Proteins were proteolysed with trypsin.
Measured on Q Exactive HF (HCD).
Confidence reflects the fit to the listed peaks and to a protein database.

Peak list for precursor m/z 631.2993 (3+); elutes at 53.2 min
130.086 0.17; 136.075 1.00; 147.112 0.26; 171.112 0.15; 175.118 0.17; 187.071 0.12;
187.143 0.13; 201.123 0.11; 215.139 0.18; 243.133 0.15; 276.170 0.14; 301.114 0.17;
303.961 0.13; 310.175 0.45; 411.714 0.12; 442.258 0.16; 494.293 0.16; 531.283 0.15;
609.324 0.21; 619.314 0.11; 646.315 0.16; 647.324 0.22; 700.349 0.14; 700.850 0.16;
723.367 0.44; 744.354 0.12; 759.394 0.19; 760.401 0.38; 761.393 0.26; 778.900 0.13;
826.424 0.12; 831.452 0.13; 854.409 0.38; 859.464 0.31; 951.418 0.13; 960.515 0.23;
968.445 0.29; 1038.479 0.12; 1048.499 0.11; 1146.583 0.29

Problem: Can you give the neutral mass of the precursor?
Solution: 1890.876 Da [(m/z − 1.00728) × 3].

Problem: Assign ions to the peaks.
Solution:
m/z 147.112: y1+
m/z 310.175: y2+
m/z 494.293: y4+
m/z 609.324: y5+
m/z 723.367: y6+
m/z 854.409: y7+
m/z 968.445: y8+
m/z 276.170: b2+
m/z 761.393: b6+
m/z 1038.479: b8+
m/z 130.086: y1-NH3+
m/z 951.418: y8-NH3+
m/z 744.354: b6-NH3+
m/z 187.071: internal-DA
m/z 215.139: internal-LE-CO
m/z 243.133: internal-LE
m/z 301.114: internal-NDA
m/z 136.075: immonium Y

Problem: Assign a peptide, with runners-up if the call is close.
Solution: FKLEENYNMNDALYK 99%

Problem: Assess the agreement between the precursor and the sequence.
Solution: Calculated m/z 631.3013 implies an error of -3.2 ppm.

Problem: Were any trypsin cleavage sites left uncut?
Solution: 1 missed, following K2.